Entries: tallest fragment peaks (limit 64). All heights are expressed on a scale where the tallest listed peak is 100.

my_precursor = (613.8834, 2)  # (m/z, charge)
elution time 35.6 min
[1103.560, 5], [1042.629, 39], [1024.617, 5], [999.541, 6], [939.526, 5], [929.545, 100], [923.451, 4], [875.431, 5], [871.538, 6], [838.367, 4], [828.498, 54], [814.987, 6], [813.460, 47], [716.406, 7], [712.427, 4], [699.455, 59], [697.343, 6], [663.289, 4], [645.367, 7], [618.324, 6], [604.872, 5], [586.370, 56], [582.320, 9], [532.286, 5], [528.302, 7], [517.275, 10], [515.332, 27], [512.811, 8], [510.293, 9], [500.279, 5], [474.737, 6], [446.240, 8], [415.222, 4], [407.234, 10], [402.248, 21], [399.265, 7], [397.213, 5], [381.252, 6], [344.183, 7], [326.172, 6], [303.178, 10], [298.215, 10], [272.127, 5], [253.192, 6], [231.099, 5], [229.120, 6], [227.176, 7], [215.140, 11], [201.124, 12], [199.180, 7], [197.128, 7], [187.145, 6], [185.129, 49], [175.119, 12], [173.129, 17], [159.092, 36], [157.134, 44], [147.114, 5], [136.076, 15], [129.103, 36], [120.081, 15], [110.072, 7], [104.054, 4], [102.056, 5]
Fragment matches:
mz,ion
175.12,y1
303.18,y2
402.25,y3
515.33,y4
586.37,y5
699.46,y6
828.50,y7
929.55,y8
1042.63,y9
185.13,b2
298.22,b3
399.27,b4
528.30,b5
712.43,b7
1024.62,y9-H2O
512.81,y9-H2O++
381.25,b4-H2O
510.29,b5-H2O
157.13,a2
604.87,precursor-H2O++
187.15,internal-LT-CO
197.13,internal-LT-H2O
199.18,internal-LL-CO
215.14,internal-LT
227.18,internal-LL
231.10,internal-TE
326.17,internal-LTE-H2O
344.18,internal-LTE
415.22,internal-TELA
102.06,imm E
Best hit: ALLTELALVQR, probability 99%
Modified residues: none
Elemental formula: C55H99N15O16
Calculated monoisotopic mass: 1225.7394 Da
Error: +10.4 ppm

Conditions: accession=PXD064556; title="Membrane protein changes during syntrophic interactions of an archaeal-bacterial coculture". Species in the dataset: Nitratidesulfovibrio vulgaris str. Hildenborough and Methanococcus maripaludis S2. The sample: material: whole cells; medium: CCMA medium, anaerobic, 37 °C; time: stationary phase. Proteins were cut into peptides with trypsin. Recorded with HCD fragmentation (instrument: Orbitrap Exploris 480).